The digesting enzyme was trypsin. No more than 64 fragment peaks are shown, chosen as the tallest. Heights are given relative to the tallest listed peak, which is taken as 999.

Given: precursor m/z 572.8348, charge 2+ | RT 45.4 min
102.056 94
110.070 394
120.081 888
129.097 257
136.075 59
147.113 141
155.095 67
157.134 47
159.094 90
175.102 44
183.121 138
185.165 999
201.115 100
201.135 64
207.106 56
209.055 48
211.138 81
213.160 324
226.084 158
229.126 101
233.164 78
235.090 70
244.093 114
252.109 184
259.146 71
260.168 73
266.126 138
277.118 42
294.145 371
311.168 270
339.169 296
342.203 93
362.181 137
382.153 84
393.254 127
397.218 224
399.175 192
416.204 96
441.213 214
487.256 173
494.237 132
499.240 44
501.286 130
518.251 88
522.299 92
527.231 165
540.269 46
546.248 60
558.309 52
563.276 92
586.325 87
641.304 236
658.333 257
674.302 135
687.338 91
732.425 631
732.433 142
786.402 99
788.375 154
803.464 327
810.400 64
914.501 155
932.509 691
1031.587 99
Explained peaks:
  147.11 y1
  393.25 y3
  522.30 y4
  732.43 y6
  803.46 y7
  932.51 y8
  1031.59 y9
  213.16 b2
  342.20 b3
  914.50 y8-H2O
  185.17 a2
  487.26 int(PLEF)
  586.33 int(PLEFV)
  102.06 immonium E
  120.08 immonium F
Sequence: LVEAPLEFVK (very high)
Calculated monoisotopic mass: 1143.6540 Da
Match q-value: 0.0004
Residues whose order the peaks leave open: P5-L6, F8-V9